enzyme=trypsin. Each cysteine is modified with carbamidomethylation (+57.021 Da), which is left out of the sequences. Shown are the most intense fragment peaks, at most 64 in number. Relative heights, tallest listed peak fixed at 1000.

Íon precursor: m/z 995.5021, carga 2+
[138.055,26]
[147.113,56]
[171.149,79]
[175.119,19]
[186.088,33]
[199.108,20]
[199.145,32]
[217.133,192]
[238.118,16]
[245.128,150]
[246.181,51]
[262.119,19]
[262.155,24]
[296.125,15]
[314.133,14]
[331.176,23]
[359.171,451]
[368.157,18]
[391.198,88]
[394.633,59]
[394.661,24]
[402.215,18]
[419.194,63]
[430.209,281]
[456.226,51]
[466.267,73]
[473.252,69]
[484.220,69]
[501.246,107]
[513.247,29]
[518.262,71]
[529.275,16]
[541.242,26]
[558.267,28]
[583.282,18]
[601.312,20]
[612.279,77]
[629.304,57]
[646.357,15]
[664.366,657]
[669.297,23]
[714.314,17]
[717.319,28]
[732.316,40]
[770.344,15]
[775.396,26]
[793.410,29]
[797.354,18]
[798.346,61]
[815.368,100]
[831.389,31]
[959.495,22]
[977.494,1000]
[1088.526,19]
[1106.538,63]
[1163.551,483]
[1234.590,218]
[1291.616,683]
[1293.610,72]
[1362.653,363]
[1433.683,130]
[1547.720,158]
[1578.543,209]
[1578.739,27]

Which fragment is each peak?
y1 +K 147.113, y2 +V 246.181, y4 +GY 466.267, y6 +PT 664.366, y7 +E 793.410, y9 +PS 977.494, y10 +E 1106.538, y11 +G 1163.551, y12 +A 1234.590, y13 +G 1291.616, y14 +A 1362.653, y15 +A 1433.683, y16 +N 1547.720, b2 +VV 199.145, y6-H2O 646.357, y7-H2O 775.396, y9-H2O 959.495, y10-H2O 1088.526, a2 171.149, NA internal 186.088, PT internal 199.108, PF-CO internal 217.133, PF internal 245.128, FN internal 262.119, EPS-H2O internal 296.125, EPS internal 314.133, PFN internal 359.171, PTGY internal 419.194, PFNA internal 430.209, PFNAA internal 501.246, PTGYV internal 518.262, PFNAAG internal 558.267

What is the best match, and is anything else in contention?
  VVPFNAAGAGEPSEPTGYVK - 0.99

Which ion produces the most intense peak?
The signal at m/z 977.494 is annotated y9: the last 9 residues (PSEPTGYVK), charge 1+.

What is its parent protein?
non-specific serine/threonine protein kinase (A0A5K4ELN3), residues 4264 to 4283; number of other genes with the same peptide: 1.